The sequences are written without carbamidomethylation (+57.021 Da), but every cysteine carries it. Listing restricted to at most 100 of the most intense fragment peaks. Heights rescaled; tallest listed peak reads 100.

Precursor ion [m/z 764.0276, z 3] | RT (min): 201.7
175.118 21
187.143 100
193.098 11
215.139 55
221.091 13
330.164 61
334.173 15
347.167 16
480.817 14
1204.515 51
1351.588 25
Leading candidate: TLDYIGYLFSDFEELHGDR
Match confidence: 90%
Modifications: none; Elemental formula: C105H148N24O34; Calculated mass: 2289.0590 Da; Error: +0.9 ppm; Share of listed intensity explained: 96%; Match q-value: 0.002; Protein match: Acetyl-coenzyme A carboxylase carboxyl transferase subunit alpha (accA, Q9HXZ2); Residues: 72-90; Neutral mass: 2289.061 Da; Stretches of unproven order: T1-L2, Y4-L8, S10-H16, G17-D18
Peak assignments:
y1 175.118
a2 187.143
GY-CO internal 193.098
b2 215.139
GY internal 221.091
b3 330.164
YIG internal 334.173
y3 347.167
y10 1204.515
y11 1351.588

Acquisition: Species: Pseudomonas aeruginosa PAO1. Experimental condition: material: cells; medium: M9 minimal medium; time: 16 h (mid-log phase). The protease used was trypsin. Acquisition was done on Q Exactive.